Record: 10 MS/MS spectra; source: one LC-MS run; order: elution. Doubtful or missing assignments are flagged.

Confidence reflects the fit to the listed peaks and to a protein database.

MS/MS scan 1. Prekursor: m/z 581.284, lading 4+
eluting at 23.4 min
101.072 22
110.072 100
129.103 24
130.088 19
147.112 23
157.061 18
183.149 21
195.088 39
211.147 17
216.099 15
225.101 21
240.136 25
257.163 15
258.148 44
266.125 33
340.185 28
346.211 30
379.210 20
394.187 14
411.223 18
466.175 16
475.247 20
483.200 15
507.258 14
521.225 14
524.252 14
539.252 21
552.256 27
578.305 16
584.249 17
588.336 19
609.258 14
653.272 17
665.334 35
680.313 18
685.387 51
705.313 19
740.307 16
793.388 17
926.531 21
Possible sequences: {"NSSHGTSSSGASAGAHGALPLEAQK": "90%"}
Modified residues: none; Residues the ladder does not order: N1-G5, S7-H16, G17-L19, A23-Q24
Marked peaks:
101.072 22 Imm-Q
110.072 100 Imm-H
129.103 24 y1-H2O
130.088 19 y1-NH3
147.112 23 y1
157.061 18 unassigned
183.149 21 unassigned
195.088 39 int(HG)
211.147 17 unassigned
216.099 15 int(SGA)
225.101 21 unassigned
240.136 25 unassigned
257.163 15 y2-H2O
258.148 44 y2-NH3
266.125 33 int(GAH)
340.185 28 int(PLE)
346.211 30 y3
379.210 20 int(HGAL)
394.187 14 unassigned
411.223 18 int(PLEA)
466.175 16 b5-NH3
475.247 20 y4
483.200 15 b5
507.258 14 unassigned
521.225 14 unassigned
524.252 14 unassigned
539.252 21 unassigned
552.256 27 unassigned
578.305 16 unassigned
584.249 17 b6
588.336 19 y5
609.258 14 unassigned
653.272 17 b7-H2O
665.334 35 unassigned
680.313 18 unassigned
685.387 51 y6
705.313 19 unassigned
740.307 16 b8-H2O
793.388 17 unassigned
926.531 21 y9

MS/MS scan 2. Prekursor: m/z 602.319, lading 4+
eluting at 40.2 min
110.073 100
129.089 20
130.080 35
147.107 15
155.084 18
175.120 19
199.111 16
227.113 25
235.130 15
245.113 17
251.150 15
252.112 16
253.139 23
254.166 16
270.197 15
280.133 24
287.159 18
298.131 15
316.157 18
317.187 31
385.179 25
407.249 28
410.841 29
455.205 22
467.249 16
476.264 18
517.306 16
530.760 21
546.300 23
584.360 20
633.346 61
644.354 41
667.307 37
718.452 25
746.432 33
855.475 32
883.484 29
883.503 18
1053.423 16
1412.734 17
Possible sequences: {"LRHPELHLATEDHNVPTEGIK": "90%"}
Modified residues: none; Residues the ladder does not order: L1-R2, P4-E5, L8-D12, H13-V15, P16-K21
Marked peaks:
110.073 100 Imm-H
129.089 20 unassigned
130.080 35 unassigned
147.107 15 unassigned
155.084 18 unassigned
175.120 19 unassigned
199.111 16 unassigned
227.113 25 unassigned
235.130 15 unassigned
245.113 17 unassigned
251.150 15 unassigned
252.112 16 unassigned
253.139 23 unassigned
254.166 16 unassigned
270.197 15 b2
280.133 24 unassigned
287.159 18 unassigned
298.131 15 unassigned
316.157 18 unassigned
317.187 31 unassigned
385.179 25 unassigned
407.249 28 b3
410.841 29 unassigned
455.205 22 unassigned
467.249 16 unassigned
476.264 18 unassigned
517.306 16 unassigned
530.760 21 unassigned
546.300 23 unassigned
584.360 20 unassigned
633.346 61 b5
644.354 41 y6
667.307 37 unassigned
718.452 25 unassigned
746.432 33 b6
855.475 32 unassigned
883.484 29 b7
883.503 18 unassigned
1053.423 16 unassigned
1412.734 17 b12

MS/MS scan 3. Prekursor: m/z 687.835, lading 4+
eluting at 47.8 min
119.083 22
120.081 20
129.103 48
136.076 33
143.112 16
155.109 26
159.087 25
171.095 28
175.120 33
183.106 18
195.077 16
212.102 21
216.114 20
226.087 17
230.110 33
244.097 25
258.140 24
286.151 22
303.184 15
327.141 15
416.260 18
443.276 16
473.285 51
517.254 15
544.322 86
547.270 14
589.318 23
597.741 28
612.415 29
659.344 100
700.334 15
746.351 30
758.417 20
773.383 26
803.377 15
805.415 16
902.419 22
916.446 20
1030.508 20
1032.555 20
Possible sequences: {"KADMQTAPWKQAYENNNVDAGIQR": "90%"}
Modified residues: none; Residues the ladder does not order: K1-A7, P8-N17, I22-Q23
Marked peaks:
119.083 22 unassigned
120.081 20 unassigned
129.103 48 unassigned
136.076 33 Imm-Y
143.112 16 unassigned
155.109 26 unassigned
159.087 25 unassigned
171.095 28 unassigned
175.120 33 y1
183.106 18 unassigned
195.077 16 unassigned
212.102 21 unassigned
216.114 20 unassigned
226.087 17 unassigned
230.110 33 unassigned
244.097 25 unassigned
258.140 24 unassigned
286.151 22 y2-NH3
303.184 15 unassigned
327.141 15 unassigned
416.260 18 y3
443.276 16 unassigned
473.285 51 y4
517.254 15 unassigned
544.322 86 y5
547.270 14 unassigned
589.318 23 unassigned
597.741 28 unassigned
612.415 29 unassigned
659.344 100 y6
700.334 15 unassigned
746.351 30 b7
758.417 20 y7
773.383 26 unassigned
803.377 15 unassigned
805.415 16 unassigned
902.419 22 unassigned
916.446 20 unassigned
1030.508 20 unassigned
1032.555 20 unassigned

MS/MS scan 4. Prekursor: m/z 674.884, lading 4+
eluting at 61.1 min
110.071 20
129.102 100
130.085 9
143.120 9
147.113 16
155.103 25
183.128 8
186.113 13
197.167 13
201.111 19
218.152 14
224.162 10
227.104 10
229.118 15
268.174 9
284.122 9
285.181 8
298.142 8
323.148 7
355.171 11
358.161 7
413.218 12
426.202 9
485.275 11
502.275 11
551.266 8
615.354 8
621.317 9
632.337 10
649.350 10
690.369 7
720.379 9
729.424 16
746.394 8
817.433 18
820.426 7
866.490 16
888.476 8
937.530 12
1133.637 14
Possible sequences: {"KIAVGPEAAGKIDIEAPVAHNINAVAK": "60%"}
Marked peaks:
110.071 20 Imm-H
129.102 100 y1-H2O
130.085 9 y1-NH3
143.120 9 unassigned
147.113 16 y1
155.103 25 unassigned
183.128 8 unassigned
186.113 13 unassigned
197.167 13 unassigned
201.111 19 unassigned
218.152 14 y2
224.162 10 unassigned
227.104 10 unassigned
229.118 15 unassigned
268.174 9 unassigned
284.122 9 unassigned
285.181 8 unassigned
298.142 8 int(PEA)
323.148 7 int(AHN)
355.171 11 unassigned
358.161 7 int(DIE)
413.218 12 int(NINA)
426.202 9 int(PEAAG)
485.275 11 y5-NH3
502.275 11 unassigned
551.266 8 unassigned
615.354 8 unassigned
621.317 9 unassigned
632.337 10 unassigned
649.350 10 unassigned
690.369 7 unassigned
720.379 9 unassigned
729.424 16 y7
746.394 8 unassigned
817.433 18 unassigned
820.426 7 unassigned
866.490 16 y8
888.476 8 unassigned
937.530 12 y9
1133.637 14 y11

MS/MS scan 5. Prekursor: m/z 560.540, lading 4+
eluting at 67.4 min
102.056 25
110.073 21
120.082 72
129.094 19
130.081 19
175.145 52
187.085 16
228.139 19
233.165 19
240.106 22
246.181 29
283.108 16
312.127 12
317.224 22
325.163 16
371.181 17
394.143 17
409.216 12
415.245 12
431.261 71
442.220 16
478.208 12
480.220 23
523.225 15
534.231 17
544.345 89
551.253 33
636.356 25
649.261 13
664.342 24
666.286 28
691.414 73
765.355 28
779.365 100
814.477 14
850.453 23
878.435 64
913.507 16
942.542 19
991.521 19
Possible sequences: {"WRHGNAVAVGMMFIANLSHK": "60%"}
Marked peaks:
102.056 25 unassigned
110.073 21 Imm-H
120.082 72 Imm-F
129.094 19 unassigned
130.081 19 unassigned
175.145 52 unassigned
187.085 16 unassigned
228.139 19 unassigned
233.165 19 unassigned
240.106 22 unassigned
246.181 29 unassigned
283.108 16 unassigned
312.127 12 unassigned
317.224 22 unassigned
325.163 16 unassigned
371.181 17 unassigned
394.143 17 unassigned
409.216 12 unassigned
415.245 12 unassigned
431.261 71 unassigned
442.220 16 unassigned
478.208 12 unassigned
480.220 23 unassigned
523.225 15 unassigned
534.231 17 unassigned
544.345 89 unassigned
551.253 33 unassigned
636.356 25 unassigned
649.261 13 unassigned
664.342 24 unassigned
666.286 28 unassigned
691.414 73 unassigned
765.355 28 unassigned
779.365 100 unassigned
814.477 14 unassigned
850.453 23 unassigned
878.435 64 b16(2+)
913.507 16 unassigned
942.542 19 unassigned
991.521 19 b9

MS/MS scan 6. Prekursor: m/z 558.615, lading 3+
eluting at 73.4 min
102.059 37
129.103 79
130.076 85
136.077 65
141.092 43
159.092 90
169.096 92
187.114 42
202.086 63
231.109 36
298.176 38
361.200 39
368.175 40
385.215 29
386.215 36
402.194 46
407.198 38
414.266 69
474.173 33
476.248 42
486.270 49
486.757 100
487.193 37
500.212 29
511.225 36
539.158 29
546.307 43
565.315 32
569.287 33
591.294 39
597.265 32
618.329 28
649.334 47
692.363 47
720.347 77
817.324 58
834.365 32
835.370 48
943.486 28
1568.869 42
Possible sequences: {"NSAVLELLNEDDVSR": "60%"}
Marked peaks:
102.059 37 unassigned
129.103 79 unassigned
130.076 85 unassigned
136.077 65 unassigned
141.092 43 unassigned
159.092 90 unassigned
169.096 92 unassigned
187.114 42 unassigned
202.086 63 b2
231.109 36 unassigned
298.176 38 unassigned
361.200 39 unassigned
368.175 40 unassigned
385.215 29 unassigned
386.215 36 unassigned
402.194 46 unassigned
407.198 38 unassigned
414.266 69 unassigned
474.173 33 unassigned
476.248 42 y4
486.270 49 unassigned
486.757 100 unassigned
487.193 37 unassigned
500.212 29 unassigned
511.225 36 unassigned
539.158 29 unassigned
546.307 43 unassigned
565.315 32 unassigned
569.287 33 unassigned
591.294 39 unassigned
597.265 32 unassigned
618.329 28 unassigned
649.334 47 unassigned
692.363 47 y12-H2O(2+)
720.347 77 unassigned
817.324 58 y7-NH3
834.365 32 y7
835.370 48 unassigned
943.486 28 unassigned
1568.869 42 unassigned

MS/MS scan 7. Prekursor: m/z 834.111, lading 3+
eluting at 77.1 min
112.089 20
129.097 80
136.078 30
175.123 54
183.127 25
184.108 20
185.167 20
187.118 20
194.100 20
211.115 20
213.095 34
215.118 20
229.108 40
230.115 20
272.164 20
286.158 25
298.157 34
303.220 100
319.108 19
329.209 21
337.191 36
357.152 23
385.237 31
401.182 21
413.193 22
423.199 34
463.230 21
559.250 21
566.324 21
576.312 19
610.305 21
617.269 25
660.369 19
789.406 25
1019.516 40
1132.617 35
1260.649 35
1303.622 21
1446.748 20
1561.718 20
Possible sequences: {"QTVIDLGLVDGEKLTEEELDKR": "60%"}
Marked peaks:
112.089 20 Imm-R-NH3
129.097 80 unassigned
136.078 30 unassigned
175.123 54 unassigned
183.127 25 unassigned
184.108 20 unassigned
185.167 20 unassigned
187.118 20 unassigned
194.100 20 unassigned
211.115 20 unassigned
213.095 34 unassigned
215.118 20 unassigned
229.108 40 unassigned
230.115 20 b2
272.164 20 unassigned
286.158 25 unassigned
298.157 34 unassigned
303.220 100 unassigned
319.108 19 unassigned
329.209 21 unassigned
337.191 36 unassigned
357.152 23 unassigned
385.237 31 unassigned
401.182 21 unassigned
413.193 22 unassigned
423.199 34 unassigned
463.230 21 unassigned
559.250 21 unassigned
566.324 21 unassigned
576.312 19 unassigned
610.305 21 unassigned
617.269 25 unassigned
660.369 19 y5
789.406 25 y6
1019.516 40 y8
1132.617 35 unassigned
1260.649 35 unassigned
1303.622 21 unassigned
1446.748 20 y12
1561.718 20 unassigned

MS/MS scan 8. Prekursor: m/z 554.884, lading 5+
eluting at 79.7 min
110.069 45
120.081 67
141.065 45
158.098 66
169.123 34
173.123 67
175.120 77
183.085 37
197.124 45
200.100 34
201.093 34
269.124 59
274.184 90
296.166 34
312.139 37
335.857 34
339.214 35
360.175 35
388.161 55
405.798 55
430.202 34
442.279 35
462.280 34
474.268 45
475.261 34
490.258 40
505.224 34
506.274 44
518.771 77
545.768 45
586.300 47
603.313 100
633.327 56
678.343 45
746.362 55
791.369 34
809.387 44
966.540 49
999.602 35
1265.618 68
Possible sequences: {"HMHVQIIDDVAGHTLAAASSIEAEVR": "60%"}
Marked peaks:
110.069 45 Imm-H
120.081 67 unassigned
141.065 45 unassigned
158.098 66 unassigned
169.123 34 unassigned
173.123 67 unassigned
175.120 77 y1
183.085 37 unassigned
197.124 45 unassigned
200.100 34 unassigned
201.093 34 unassigned
269.124 59 unassigned
274.184 90 y2
296.166 34 unassigned
312.139 37 unassigned
335.857 34 unassigned
339.214 35 unassigned
360.175 35 unassigned
388.161 55 b3-H2O
405.798 55 unassigned
430.202 34 unassigned
442.279 35 unassigned
462.280 34 unassigned
474.268 45 y4
475.261 34 unassigned
490.258 40 unassigned
505.224 34 b4
506.274 44 unassigned
518.771 77 unassigned
545.768 45 unassigned
586.300 47 unassigned
603.313 100 y5
633.327 56 unassigned
678.343 45 unassigned
746.362 55 b6
791.369 34 unassigned
809.387 44 unassigned
966.540 49 unassigned
999.602 35 unassigned
1265.618 68 unassigned

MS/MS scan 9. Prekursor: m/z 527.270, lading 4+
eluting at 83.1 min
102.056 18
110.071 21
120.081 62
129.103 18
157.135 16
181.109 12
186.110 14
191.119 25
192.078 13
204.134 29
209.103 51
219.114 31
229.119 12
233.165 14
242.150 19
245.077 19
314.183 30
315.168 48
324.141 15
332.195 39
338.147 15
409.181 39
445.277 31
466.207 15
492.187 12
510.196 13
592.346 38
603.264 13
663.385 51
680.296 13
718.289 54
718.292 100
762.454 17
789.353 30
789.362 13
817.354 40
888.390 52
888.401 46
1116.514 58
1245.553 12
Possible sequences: {"AHEQHDVALDEVVAFLQGK": "99%"}
Modified residues: none; Residues the ladder does not order: A1-H2, L9-D10, G18-K19
Marked peaks:
102.056 18 Imm-E
110.071 21 Imm-H
120.081 62 Imm-F
129.103 18 y1-H2O
157.135 16 unassigned
181.109 12 a2
186.110 14 unassigned
191.119 25 int(AF-CO)
192.078 13 unassigned
204.134 29 y2
209.103 51 b2
219.114 31 int(AF)
229.119 12 int(LD)
233.165 14 unassigned
242.150 19 int(LQ)
245.077 19 int(DE)
314.183 30 y3-H2O
315.168 48 y3-NH3
324.141 15 unassigned
332.195 39 y3
338.147 15 b3
409.181 39 b7(2+)
445.277 31 y4
466.207 15 b4
492.187 12 unassigned
510.196 13 int(EQHD)
592.346 38 y5
603.264 13 b5
663.385 51 y6
680.296 13 unassigned
718.289 54 b6
718.292 100 unassigned
762.454 17 y7
789.353 30 unassigned
789.362 13 a7
817.354 40 b7
888.390 52 unassigned
888.401 46 b8
1116.514 58 b10
1245.553 12 b11

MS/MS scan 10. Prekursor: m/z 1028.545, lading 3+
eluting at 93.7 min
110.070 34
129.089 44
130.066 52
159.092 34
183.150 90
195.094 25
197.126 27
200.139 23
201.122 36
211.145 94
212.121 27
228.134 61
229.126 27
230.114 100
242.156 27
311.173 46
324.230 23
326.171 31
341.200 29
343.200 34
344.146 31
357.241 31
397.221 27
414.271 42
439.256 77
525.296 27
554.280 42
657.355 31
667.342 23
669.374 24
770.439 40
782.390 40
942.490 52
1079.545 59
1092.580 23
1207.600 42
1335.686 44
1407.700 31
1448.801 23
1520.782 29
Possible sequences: {"AGVVTQLLPLLDDLDLAEQHGDLNEGPLK": "90%"}
Modified residues: none; Residues the ladder does not order: A1-V3, V4-D15, A17-E18, G21-D22, N24-E25, G26-K29
Marked peaks:
110.070 34 Imm-H
129.089 44 unassigned
130.066 52 unassigned
159.092 34 unassigned
183.150 90 unassigned
195.094 25 unassigned
197.126 27 unassigned
200.139 23 a3
201.122 36 unassigned
211.145 94 unassigned
212.121 27 unassigned
228.134 61 b3
229.126 27 unassigned
230.114 100 unassigned
242.156 27 unassigned
311.173 46 unassigned
324.230 23 int(LLP)
326.171 31 unassigned
341.200 29 unassigned
343.200 34 int(TQL)
344.146 31 int(LDD)
357.241 31 unassigned
397.221 27 unassigned
414.271 42 y4
439.256 77 int(PLLD)
525.296 27 y5-H2O
554.280 42 int(PLLDD)
657.355 31 y6
667.342 23 unassigned
669.374 24 unassigned
770.439 40 y7
782.390 40 unassigned
942.490 52 y9
1079.545 59 y10
1092.580 23 unassigned
1207.600 42 y11
1335.686 44 b25(2+)
1407.700 31 y13
1448.801 23 unassigned
1520.782 29 y14

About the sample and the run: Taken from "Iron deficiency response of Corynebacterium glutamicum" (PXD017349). Sampled organism(s): Corynebacterium glutamicum ATCC 13032. The study examines how the soil bacterium Corynebacterium glutamicum adjusts its proteome to iron limitation during growth in glucose minimal medium. Wild-type cells were grown with regular (36 µM) or low (1 µM) iron in biological triplicates, with technical replicates, and harvested in late exponential phase. They were analysed by shotgun nanoLC-MS/MS and SWATH-MS quantification. Peptides were produced with trypsin as the protease. Measured on TripleTOF 6600.